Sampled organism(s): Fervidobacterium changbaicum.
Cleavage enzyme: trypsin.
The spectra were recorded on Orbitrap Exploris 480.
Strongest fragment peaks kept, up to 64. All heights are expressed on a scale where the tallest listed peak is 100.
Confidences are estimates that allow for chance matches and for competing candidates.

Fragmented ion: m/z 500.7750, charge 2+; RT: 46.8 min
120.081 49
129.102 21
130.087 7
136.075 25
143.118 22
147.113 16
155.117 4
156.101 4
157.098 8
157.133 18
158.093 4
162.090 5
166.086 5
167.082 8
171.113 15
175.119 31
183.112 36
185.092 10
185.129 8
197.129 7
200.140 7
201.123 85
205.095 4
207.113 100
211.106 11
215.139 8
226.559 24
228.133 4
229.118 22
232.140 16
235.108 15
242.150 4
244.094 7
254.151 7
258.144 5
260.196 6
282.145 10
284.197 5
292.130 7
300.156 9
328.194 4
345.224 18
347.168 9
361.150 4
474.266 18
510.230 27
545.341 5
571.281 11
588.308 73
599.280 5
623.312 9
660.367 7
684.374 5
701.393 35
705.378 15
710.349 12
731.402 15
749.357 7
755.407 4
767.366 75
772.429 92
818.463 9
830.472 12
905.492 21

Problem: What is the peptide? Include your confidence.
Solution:
- EVALNELGR (confidence 99%)

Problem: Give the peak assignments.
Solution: 158.093 (y1-NH3) | 175.119 (y1) | 201.123 (a2) | 211.106 (b2-H2O) | 229.118 (b2) | 232.140 (y2) | 282.145 (b3-H2O) | 284.197 (internal VAL) | 300.156 (b3) | 328.194 (y3-NH3) | 345.224 (y3) | 474.266 (y4) | 571.281 (y5-NH3) | 588.308 (y5) | 701.393 (y6) | 755.407 (y7-NH3) | 772.429 (y7)

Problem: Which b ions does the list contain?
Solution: b2 and b3.

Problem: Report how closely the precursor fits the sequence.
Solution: The mass error is +0.5 ppm, as the calculated m/z is 500.7747.